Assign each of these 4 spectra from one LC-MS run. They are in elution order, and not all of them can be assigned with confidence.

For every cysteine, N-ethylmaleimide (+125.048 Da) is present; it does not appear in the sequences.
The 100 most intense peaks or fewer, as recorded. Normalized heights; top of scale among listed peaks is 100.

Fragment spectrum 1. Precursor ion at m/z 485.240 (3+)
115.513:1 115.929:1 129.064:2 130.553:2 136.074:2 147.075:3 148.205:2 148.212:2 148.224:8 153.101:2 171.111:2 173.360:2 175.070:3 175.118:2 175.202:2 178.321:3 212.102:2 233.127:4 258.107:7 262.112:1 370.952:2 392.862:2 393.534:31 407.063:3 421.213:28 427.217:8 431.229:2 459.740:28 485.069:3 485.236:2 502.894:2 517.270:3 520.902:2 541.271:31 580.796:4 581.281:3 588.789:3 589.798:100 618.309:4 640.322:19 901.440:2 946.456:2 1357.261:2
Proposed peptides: {"SSTPYGTSRPSASR": "fairly confident"}
Mods: none; Elemental formula: C59H96N20O23; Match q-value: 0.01; Source protein: Uncharacterized protein (FGENESH: predicted gene_5.26, A0A0K3CDJ0)
Annotation:
imm Y: 136.074
a2+: 147.075
b2+: 175.070
y1+: 175.118
b3-H2O+: 258.107
y11+++: 393.534
y12+++: 427.217
y8++: 431.229
y9++: 459.740
prec+++: 485.236
y5+: 517.270
y10++: 541.271
y11-H2O++: 580.796
y11-NH3++: 581.281
y11++: 589.798
y12++: 640.322
y9-NH3+: 901.440

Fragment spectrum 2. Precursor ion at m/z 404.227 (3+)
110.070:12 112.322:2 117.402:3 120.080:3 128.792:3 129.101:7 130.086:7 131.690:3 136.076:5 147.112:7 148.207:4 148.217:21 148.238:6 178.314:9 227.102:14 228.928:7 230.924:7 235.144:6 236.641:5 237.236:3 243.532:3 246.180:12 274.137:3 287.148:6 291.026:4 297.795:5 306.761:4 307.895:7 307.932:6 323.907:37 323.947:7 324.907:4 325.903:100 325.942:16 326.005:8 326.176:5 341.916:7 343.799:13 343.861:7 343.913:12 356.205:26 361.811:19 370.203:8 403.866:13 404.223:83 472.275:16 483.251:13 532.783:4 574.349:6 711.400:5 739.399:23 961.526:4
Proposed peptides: {"INRFAHPEVK": "tentative"}
Annotation:
imm H: 110.070
imm F: 120.080
y1-H2O+: 129.101
y1-NH3+: 130.086
y1+: 147.112
y4++: 236.641
y2+: 246.180
b6++: 370.203
y4+: 472.275
b8++: 483.251
b9++: 532.783
a6+: 711.400
b6+: 739.399

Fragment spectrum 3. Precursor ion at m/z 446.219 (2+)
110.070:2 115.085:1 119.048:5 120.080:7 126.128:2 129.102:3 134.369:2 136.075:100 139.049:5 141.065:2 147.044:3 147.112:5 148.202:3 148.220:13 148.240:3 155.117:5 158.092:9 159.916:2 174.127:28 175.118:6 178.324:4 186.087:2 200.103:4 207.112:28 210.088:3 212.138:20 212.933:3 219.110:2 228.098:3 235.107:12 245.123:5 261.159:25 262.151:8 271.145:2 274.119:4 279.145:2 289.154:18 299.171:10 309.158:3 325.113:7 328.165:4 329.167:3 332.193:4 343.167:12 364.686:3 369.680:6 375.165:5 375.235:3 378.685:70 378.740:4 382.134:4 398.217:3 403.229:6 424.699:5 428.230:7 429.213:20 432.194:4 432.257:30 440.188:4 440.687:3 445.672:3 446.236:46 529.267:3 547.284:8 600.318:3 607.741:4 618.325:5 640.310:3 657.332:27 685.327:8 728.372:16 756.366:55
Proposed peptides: none found

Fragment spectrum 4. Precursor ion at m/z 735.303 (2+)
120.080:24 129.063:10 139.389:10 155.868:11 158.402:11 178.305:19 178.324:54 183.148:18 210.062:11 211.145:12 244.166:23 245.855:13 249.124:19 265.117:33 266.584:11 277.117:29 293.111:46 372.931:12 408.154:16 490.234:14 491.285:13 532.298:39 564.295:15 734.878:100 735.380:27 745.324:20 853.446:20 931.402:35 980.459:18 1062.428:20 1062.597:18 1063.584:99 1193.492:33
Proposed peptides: {"FEMMWNEVCR": "fairly confident"}
Mods: only the fixed ones; Elemental formula: C64H92N16O18S3; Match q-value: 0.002; Source protein: U3 small nucleolar RNA-associated protein 6-domain containing protein (AAT19DRAFT_9964, A0A2T0A1G7)
Annotation:
imm F: 120.080
a2+: 249.124
b2+: 277.117
b3+: 408.154
y5+: 745.324
y6+: 931.402
y7+: 1062.428
y8+: 1193.492

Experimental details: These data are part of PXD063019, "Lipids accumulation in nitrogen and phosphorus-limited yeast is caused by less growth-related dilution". The study's record names Yarrowia lipolytica and Rhodotorula toruloides. Sample conditions: strain: IFO0880; material: cells; method: label-free data-dependent acquisition, Orbitrap Fusion Lumos. The digesting enzyme was trypsin. These are HCD spectra.